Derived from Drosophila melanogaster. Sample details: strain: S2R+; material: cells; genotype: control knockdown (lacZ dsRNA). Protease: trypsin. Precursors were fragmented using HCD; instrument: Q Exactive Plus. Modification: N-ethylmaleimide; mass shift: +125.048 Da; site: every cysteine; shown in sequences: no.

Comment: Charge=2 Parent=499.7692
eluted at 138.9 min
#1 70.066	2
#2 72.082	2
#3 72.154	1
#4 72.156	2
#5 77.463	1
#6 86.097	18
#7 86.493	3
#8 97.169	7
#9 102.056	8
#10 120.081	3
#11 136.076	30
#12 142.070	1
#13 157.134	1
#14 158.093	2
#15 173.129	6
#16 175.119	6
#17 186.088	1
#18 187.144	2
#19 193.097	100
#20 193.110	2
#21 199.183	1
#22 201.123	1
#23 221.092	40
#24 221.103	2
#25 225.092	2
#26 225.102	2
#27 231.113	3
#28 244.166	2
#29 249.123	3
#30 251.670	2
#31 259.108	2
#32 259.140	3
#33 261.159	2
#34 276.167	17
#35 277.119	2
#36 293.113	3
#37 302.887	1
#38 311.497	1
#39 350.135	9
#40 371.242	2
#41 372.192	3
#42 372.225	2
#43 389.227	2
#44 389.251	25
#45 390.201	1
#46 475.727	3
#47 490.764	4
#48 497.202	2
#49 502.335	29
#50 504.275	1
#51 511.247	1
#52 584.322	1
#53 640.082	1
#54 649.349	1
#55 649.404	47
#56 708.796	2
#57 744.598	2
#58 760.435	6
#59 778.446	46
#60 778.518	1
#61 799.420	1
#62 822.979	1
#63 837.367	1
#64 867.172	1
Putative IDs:
1. GYEFLLTR, probability 0.99
Precursor mass error: +0.6 ppm | Intensity explained: 86% | Bond coverage: 6 of 7 | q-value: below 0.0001 | Neutral mass: 997.524 Da | Stretches of unproven order: G1-Y2
Identified fragments:
193.097: a2
649.404: y5
778.446: y6
221.092: b2
136.076: imm(Y)
502.335: y4
389.251: y3
86.097: imm(L/I)
276.167: y2
350.135: b3
102.056: imm(E)
760.435: y6-H2O
175.119: y1
490.764: p-H2O^2
249.123: int(EF-CO)
120.081: imm(F)
259.140: y2-NH3
372.192: int(EFL-H2O)
293.113: int(YE)
277.119: int(EF)
497.202: b4
372.225: y3-NH3
371.242: y3-H2O
259.108: int(EF-H2O)
251.670: y4^2
158.093: y1-NH3
261.159: int(FL)
390.201: int(EFL)